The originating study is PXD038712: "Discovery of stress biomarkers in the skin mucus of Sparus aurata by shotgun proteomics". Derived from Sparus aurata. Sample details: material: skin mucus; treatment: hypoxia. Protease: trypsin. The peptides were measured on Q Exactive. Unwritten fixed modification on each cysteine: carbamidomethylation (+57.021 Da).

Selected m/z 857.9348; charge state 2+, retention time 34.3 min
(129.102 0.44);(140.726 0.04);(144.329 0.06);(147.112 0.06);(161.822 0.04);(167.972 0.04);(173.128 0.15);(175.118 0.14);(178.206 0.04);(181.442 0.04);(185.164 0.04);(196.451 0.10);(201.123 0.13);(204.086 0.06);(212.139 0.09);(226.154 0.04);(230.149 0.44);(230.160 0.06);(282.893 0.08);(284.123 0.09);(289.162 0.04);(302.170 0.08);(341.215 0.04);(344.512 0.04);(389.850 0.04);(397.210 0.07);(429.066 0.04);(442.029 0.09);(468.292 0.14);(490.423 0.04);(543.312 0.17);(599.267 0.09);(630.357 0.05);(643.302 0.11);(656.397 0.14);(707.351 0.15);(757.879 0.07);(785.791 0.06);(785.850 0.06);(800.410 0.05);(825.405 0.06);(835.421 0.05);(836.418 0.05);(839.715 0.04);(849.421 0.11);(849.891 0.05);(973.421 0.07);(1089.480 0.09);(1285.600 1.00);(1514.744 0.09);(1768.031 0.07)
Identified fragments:
ion	m/z
y1	175.12
y4	468.29
y7	800.41
y9	1089.48
y11	1285.60
y11^2	643.30
y12^2	707.35
y13	1514.74
y13^2	757.88
b2	201.12
b3	302.17
a2	173.13
prec-NH3^2	849.42
int. TK-H2O	212.14
int. KP	226.15
int. TK	230.15
What it could be:
1. TVTKPVCENSMPPVR, confident, 99%
Chemical formula: C72H123N21O23S2; Calculated monoisotopic mass: 1713.8542 Da; Precursor mass error: +0.5 ppm; Matched intensity: 53%; Bond coverage: 7 of 14; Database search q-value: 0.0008; Precursor neutral mass: 1713.855 Da; Order not fixed by the main ion series: T1-V2, P5-V6, C7-E8, N9-M11, P12-V14